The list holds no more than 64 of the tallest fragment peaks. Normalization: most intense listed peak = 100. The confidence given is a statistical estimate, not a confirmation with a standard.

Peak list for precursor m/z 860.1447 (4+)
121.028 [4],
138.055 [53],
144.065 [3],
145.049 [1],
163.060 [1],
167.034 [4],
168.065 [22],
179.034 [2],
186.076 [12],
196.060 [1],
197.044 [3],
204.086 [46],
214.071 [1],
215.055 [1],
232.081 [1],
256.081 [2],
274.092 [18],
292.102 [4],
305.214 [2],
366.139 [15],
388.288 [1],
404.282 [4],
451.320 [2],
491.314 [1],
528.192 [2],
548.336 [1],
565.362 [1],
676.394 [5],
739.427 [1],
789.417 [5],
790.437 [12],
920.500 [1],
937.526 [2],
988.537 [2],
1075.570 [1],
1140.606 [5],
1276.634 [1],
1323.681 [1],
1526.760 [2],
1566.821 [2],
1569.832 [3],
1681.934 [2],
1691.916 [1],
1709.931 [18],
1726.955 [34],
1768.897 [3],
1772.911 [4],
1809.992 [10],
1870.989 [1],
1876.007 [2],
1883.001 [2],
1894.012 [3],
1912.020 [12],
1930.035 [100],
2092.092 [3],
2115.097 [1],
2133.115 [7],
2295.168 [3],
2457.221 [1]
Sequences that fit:
- [TMTpro]-VSGQNPTSSN[Glycan:HexNAc3Hex5NeuAc1]K[TMTpro] 0.90
Mods: a TMTpro tag on the N-terminus, an N-glycan of composition HexNAc3Hex5NeuAc1 on N10 and a TMTpro tag on K11
Formula: C125[13C]14H231N21[15N]4O73
Theoretical neutral mass: 3436.5483 Da
Error: +0.4 ppm
Share of listed intensity explained: 78%
Organism: Rattus norvegicus
Residues whose order the peaks leave open: P6-T7
Ions assigned:
- y1, 451.32
- y2, 565.36
- y4, 739.43
- y6, 937.53
- y10, 1323.68
- b1, 404.28
- b2, 491.31
- b3, 548.34
- b4, 676.39
- b5, 790.44
- b7, 988.54
- b8, 1075.57
- b10, 1276.63
- y6-NH3, 920.50
- oxonium HexNAc fragment, 138.06
- oxonium HexNAc fragment, 144.07
- oxonium HexNAc-2H2O, 168.07
- oxonium HexNAc-H2O, 186.08
- oxonium HexNAc, 204.09
- oxonium NeuAc-H2O, 274.09
- oxonium NeuAc, 292.10
- oxonium HexHexNAc, 366.14
- oxonium Hex2HexNAc, 528.19
- Y0, 1726.96
- Y1, 1930.04
- Y2, 2133.12
- Y3, 2295.17
- Y4, 2457.22
- cleaved tag, 305.21

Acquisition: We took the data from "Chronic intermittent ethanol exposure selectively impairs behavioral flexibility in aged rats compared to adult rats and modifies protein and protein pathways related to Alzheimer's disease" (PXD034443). Organism of origin: Rattus norvegicus. The sample: material: hippocampus; time: aged (70 weeks old at start); tmt mix: ethanol gavage and water gavage rats; fraction: 23. Cleavage enzyme: trypsin. The instrument used was Q Exactive HF.